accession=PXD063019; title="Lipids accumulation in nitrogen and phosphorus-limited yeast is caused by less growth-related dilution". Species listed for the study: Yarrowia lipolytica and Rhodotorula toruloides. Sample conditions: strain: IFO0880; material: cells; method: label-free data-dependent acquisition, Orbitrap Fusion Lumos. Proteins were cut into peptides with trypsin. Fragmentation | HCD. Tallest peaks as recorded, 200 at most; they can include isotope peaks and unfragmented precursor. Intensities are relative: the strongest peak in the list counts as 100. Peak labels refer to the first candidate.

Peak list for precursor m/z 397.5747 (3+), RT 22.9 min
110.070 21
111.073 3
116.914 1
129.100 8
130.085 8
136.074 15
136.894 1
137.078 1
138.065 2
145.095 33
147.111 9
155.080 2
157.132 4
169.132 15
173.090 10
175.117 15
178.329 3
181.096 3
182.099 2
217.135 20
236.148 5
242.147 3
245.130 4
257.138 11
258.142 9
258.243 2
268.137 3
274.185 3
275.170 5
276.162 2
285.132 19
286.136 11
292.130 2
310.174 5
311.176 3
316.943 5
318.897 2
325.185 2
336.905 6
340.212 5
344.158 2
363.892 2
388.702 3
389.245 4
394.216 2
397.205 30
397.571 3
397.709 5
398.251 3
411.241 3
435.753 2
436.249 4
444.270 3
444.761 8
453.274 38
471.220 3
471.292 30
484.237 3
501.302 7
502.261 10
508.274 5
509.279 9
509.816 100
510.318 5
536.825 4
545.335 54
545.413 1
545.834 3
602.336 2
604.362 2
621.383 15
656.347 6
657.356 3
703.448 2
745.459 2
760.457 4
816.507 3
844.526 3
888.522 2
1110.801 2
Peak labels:
y1 +R 175.117
y2 +V 274.185
y3 +H 411.241
y5 +PL 621.383
y6^2 +R 389.245
y7^2 +Q 453.274
y8^2 +I 509.816
y8^3 340.212
y9^2 +A 545.335
y9^3 363.892
b2 +TA 173.090
y3-NH3 394.216
y5-NH3 604.362
y6-NH3 760.457
y7-NH3 888.522
y7-NH3^2 444.761
y8-NH3^2 501.302
y9-NH3^2 536.825
b2-H2O 155.080
a2 145.095
int(IQ) 242.147
int(IQR) 398.251
H immonium 110.070
H immonium M+1 111.073
y8^2 M+1 510.318
y9^2 M+1 545.834
Proposed sequence: TAIQRPLHVR (confident)
Modifications: none
Molecular formula: C52H91N19O13
Error: -1.8 ppm
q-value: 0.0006
Measured neutral mass: 1189.702 Da